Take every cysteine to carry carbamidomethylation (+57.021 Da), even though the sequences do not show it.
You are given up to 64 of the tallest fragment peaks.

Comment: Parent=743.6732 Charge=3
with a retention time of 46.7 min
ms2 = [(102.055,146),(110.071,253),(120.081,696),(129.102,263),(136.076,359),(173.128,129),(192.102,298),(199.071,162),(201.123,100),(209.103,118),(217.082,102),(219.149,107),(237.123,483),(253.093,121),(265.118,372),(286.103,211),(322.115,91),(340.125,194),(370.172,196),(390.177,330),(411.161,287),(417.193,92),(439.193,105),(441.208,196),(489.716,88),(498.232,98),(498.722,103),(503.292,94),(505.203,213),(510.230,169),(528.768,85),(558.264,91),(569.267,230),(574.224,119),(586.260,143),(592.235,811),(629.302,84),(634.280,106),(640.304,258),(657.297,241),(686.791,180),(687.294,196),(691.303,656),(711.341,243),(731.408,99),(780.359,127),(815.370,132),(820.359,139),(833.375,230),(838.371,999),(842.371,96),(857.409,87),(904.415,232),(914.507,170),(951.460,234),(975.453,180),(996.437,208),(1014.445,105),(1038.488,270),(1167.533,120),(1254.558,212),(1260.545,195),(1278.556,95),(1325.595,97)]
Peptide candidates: {"YTPSGQAGAAASESLFVSN[Deamidated]HAY": "99%"}
Elemental formula: C98H141N25O35
Precursor mass error: -2.0 ppm
Share of listed intensity explained: 70%
Bonds covered: 13 of 21
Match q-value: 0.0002
From protein: Fructose-bisphosphate aldolase A (ALDOA, P04075)
Protein's organism: Homo sapiens
Precursor neutral mass: 2227.998 Da
Order taken from the database: Y1-T2, P3-Q6, A7-A9, H20-Y22
Interpreted peaks: 390.177 y3 +HAY, 505.203 y4 +N[Deamidated], 592.235 y5 +S, 691.303 y6 +V, 838.371 y7 +F, 951.460 y8 +L, 1038.488 y9 +S, 1167.533 y10 +E, 1254.558 y11 +S, 1325.595 y12 +A, 265.118 b2 +YT, 634.280 b6, 833.375 b9 +AGA, 904.415 b10 +A, 975.453 b11 +A, 1278.556 b14 +SES, 574.224 y5-H2O, 820.359 y7-H2O, 815.370 b9-H2O, 1260.545 b14-H2O, 237.123 a2, 173.128 SL-CO internal, 199.071 SE-H2O internal, 201.123 SL internal, 209.103 HA internal, 217.082 SE internal, 253.093 N[Deamidated]H internal, 322.115 SN[Deamidated]H-H2O internal, 340.125 SN[Deamidated]H internal, 370.172 PSGQ internal, 411.161 SN[Deamidated]HA internal, 439.193 VSN[Deamidated]H internal, 441.208 PSGQA internal, 498.232 PSGQAG internal, 102.055 immonium E, 110.071 immonium H, 120.081 immonium F, 136.076 immonium Y

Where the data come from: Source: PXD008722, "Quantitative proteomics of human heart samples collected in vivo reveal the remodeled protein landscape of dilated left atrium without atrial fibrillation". Organism of origin: Homo sapiens. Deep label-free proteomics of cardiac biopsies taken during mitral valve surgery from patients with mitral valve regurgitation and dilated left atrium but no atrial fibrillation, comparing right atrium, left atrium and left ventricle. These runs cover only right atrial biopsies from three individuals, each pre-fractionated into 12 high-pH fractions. Conditions of this sample: material: right atrium biopsy; clinical group: mitral valve regurgitation; fraction: 6. Digestion enzyme: trypsin. Instrument: Q Exactive (fragmentation by HCD).